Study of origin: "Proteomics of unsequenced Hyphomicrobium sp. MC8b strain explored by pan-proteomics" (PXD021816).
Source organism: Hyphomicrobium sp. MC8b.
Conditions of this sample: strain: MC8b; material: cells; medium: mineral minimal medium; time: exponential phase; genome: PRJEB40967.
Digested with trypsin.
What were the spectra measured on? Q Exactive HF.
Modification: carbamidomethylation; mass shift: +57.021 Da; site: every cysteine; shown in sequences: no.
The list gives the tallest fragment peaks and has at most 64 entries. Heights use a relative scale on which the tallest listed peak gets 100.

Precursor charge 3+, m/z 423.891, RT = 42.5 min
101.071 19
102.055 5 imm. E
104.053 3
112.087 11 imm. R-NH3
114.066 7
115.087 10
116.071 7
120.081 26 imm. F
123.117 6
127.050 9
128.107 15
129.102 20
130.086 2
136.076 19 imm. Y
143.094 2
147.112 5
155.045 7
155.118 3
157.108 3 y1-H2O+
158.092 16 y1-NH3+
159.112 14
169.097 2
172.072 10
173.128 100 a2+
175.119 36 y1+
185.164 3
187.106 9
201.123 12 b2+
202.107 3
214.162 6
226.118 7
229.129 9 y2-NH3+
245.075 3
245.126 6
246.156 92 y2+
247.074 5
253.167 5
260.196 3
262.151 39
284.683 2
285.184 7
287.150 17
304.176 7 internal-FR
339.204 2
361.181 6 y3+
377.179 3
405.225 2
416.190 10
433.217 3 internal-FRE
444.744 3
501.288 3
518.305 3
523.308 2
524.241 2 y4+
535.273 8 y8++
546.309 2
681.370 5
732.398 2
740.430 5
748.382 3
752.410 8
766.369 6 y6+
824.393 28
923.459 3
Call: TVFRELYDAR (99%)
Modified residues: none; Elemental formula: C57H88N16O17; Theoretical neutral mass: 1268.6513 Da; Cleavages seen: 6 of 9; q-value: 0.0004; Observed mass: 1268.651 Da